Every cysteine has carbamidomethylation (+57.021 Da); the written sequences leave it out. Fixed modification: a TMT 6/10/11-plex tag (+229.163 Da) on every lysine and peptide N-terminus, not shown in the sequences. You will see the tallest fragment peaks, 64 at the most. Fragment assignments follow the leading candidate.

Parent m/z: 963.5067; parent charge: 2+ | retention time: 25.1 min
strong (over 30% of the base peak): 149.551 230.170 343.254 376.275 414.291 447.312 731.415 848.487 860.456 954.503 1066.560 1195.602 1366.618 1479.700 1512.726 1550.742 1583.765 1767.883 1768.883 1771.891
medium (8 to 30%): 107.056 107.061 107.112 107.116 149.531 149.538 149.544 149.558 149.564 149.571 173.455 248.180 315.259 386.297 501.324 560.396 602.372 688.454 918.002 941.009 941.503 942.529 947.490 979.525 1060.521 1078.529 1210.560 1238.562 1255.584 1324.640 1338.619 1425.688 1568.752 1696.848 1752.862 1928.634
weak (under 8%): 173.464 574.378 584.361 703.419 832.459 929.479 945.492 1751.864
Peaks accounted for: 376.275 [y1], 447.312 [y2], 560.396 [y3], 688.454 [y4], 848.487 [y5], 979.525 [y6], 1066.560 [y7], 1195.602 [y8], 1324.640 [y9], 1425.688 [y10], 1512.726 [y11], 1583.765 [y12], 343.254 [b1], 414.291 [b2], 501.324 [b3], 602.372 [b4], 731.415 [b5], 860.456 [b6], 947.490 [b7], 1078.529 [b8], 1238.562 [b9], 1366.618 [b10], 1479.700 [b11], 1550.742 [b12], 584.361 [b4-H2O], 929.479 [b7-H2O], 1060.521 [b8-H2O], 315.259 [a1], 386.297 [a2], 574.378 [a4], 703.419 [a5], 832.459 [a6], 1210.560 [a9], 1338.619 [a10], 954.503 [parent-H2O++], 230.170 [cleaved tag]
Candidates, best first:
* LASTEESMCQLAK | firm, 99%
Mass error: -0.8 ppm; Share of listed intensity explained: 67%; Backbone bonds with an ion: 12 of 12; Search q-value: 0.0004; From protein: Huntingtin-interacting protein 1 (HIP1, O00291); Location: 605-617; Precursor neutral mass: 1924.999 Da

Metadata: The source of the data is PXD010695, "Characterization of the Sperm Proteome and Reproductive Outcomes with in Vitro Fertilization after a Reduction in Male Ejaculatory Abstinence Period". Derived from Homo sapiens. Sample conditions: material: sperm from semen; clinical group: normal. The proteins were cleaved with trypsin. Fragmentation: HCD; instrument: Orbitrap Fusion.